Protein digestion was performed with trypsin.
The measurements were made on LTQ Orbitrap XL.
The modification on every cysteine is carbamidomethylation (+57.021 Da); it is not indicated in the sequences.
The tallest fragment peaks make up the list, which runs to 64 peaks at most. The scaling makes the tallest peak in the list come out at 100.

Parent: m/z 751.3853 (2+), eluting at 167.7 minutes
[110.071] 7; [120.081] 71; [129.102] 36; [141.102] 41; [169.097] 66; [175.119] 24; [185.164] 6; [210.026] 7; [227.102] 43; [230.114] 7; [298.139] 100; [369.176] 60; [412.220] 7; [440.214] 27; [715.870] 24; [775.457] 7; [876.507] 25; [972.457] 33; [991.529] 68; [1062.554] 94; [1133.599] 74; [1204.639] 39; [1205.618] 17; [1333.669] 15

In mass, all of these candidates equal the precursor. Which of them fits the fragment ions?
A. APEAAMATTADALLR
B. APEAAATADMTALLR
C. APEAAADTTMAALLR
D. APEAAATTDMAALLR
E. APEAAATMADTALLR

C fits best. Matches (b and y ions) = 10 for A, 11 for B, 13 for C, 11 for D and 11 for E.

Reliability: 0.99
Assigned peaks: 175.119: y(1), 775.457: y(7), 876.507: y(8), 991.529: y(9), 1062.554: y(10), 1133.599: y(11), 1204.639: y(12), 1333.669: y(13), 715.870: y(14) 2+, 169.097: b(2), 298.139: b(3), 369.176: b(4), 440.214: b(5), 141.102: a(2), 412.220: a(5), 227.102: int(PE)